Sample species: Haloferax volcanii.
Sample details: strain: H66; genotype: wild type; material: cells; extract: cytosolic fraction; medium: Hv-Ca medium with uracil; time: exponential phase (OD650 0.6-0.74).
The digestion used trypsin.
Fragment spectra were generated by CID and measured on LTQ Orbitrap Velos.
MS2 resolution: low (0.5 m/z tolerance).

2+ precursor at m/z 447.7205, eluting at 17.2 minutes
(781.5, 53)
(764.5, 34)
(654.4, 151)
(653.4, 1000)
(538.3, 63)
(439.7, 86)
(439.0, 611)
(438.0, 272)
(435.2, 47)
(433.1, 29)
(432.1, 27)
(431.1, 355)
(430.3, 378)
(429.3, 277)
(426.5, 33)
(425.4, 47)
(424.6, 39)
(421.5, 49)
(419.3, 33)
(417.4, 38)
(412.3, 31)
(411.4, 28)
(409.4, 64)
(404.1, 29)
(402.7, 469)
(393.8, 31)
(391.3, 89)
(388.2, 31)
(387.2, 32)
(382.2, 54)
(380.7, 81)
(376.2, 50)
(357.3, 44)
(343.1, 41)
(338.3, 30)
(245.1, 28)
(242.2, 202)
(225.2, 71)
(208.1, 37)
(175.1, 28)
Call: LQDEAYR (very high, 99%)
Modifications: none; Elemental formula: C38H59N11O14; Monoisotopic mass: 893.4243 Da; Share of listed intensity explained: 48%; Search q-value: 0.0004; Measured neutral mass: 893.426 Da
Peak identities:
(781.5, 53) y6
(764.5, 34) y6-NH3
(654.4, 151) y5 13C
(653.4, 1000) y5
(538.3, 63) y4
(439.7, 86) none
(439.0, 611) precursor-H2O^2+
(438.0, 272) none
(435.2, 47) none
(433.1, 29) none
(432.1, 27) none
(431.1, 355) none
(430.3, 378) none
(429.3, 277) none
(426.5, 33) none
(425.4, 47) none
(424.6, 39) none
(421.5, 49) none
(419.3, 33) none
(417.4, 38) none
(412.3, 31) none
(411.4, 28) none
(409.4, 64) y3
(404.1, 29) none
(402.7, 469) none
(393.8, 31) none
(391.3, 89) y3-H2O or y6^2+
(388.2, 31) none
(387.2, 32) none
(382.2, 54) none
(380.7, 81) none
(376.2, 50) none
(357.3, 44) b3
(343.1, 41) none
(338.3, 30) y2
(245.1, 28) none
(242.2, 202) b2
(225.2, 71) b2-NH3
(208.1, 37) none
(175.1, 28) y1